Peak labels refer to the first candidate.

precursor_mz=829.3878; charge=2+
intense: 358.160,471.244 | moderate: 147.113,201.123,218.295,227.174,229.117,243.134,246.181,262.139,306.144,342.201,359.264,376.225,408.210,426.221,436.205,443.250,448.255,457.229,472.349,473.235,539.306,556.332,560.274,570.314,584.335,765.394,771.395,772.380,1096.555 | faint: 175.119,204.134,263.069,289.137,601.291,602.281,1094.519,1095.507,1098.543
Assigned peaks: 147.113 is y1; 201.123 is a2; 204.134 is y2; 229.117 is b2; 601.291 is y6; 771.395 is y8; 1096.555 is y11
Hits:
#1 LDADM[Oxidation]PEVAVEGPNGK: 0.90
Elemental formula: C69H112N18O27S
Mass error: -3.3 ppm
Cleavages seen: 6 of 15
Taxon: Homo sapiens
Neutral mass: 1656.761 Da
Residues whose order the peaks leave open: L1-D2, A3-M5, P6-V8, A9-V10, E11-N14

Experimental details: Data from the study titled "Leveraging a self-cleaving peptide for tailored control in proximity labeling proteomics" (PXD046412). Species sampled: Homo sapiens. The digestion used trypsin. The mass spectrometer used for acquisition was Q Exactive HF. These are deconvoluted peaks, so an ion of higher charge, the precursor included, can appear at its 1+ m/z.